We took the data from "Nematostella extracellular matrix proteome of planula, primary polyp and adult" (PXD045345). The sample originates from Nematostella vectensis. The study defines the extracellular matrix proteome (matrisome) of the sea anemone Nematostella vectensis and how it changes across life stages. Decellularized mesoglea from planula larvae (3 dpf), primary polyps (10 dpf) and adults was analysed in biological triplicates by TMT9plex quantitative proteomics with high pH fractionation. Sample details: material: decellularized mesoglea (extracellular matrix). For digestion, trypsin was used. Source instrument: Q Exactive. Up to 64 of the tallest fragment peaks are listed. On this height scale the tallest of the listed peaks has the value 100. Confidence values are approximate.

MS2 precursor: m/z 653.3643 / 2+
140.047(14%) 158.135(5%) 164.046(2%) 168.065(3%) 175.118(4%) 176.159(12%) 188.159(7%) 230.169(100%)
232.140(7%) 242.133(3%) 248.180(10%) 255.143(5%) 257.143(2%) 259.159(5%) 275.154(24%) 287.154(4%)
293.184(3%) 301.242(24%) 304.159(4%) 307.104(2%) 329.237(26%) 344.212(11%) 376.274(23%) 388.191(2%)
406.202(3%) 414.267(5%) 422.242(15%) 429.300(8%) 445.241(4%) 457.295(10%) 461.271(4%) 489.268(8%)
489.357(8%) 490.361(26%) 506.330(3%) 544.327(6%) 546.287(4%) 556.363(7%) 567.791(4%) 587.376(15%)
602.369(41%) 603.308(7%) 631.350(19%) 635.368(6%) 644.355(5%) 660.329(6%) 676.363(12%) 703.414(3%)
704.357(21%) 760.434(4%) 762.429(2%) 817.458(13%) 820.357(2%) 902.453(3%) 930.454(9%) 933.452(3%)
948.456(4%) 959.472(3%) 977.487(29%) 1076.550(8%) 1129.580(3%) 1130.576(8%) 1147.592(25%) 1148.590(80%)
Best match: [TMT6plex]-VC[Carbamidomethyl]GGTPEK[TMT6plex] 99%
Modified residues: a TMT 6/10/11-plex tag on the N-terminus, carbamidomethylation on C2 and a TMT 6/10/11-plex tag on K8 | Formula: C50[13C]8H98N12[15N]2O17S | Calculated mass: 1304.7164 Da | Error: -1.8 ppm | Matched intensity: 45% | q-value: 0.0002 | Protein's organism: Nematostella vectensis | Neutral mass: 1304.714 Da
Ion assignments: 376.274 y1; 602.369 y3; 703.414 y4; 760.434 y5; 817.458 y6; 977.487 y7; 329.237 b1; 489.268 b2; 546.287 b3; 603.308 b4; 704.357 b5; 930.454 b7; 959.472 y7-H2O; 301.242 a1; 461.271 a2; 676.363 a5; 902.453 a7; 644.355 precursor-H2O^2+; 230.169 cleaved tag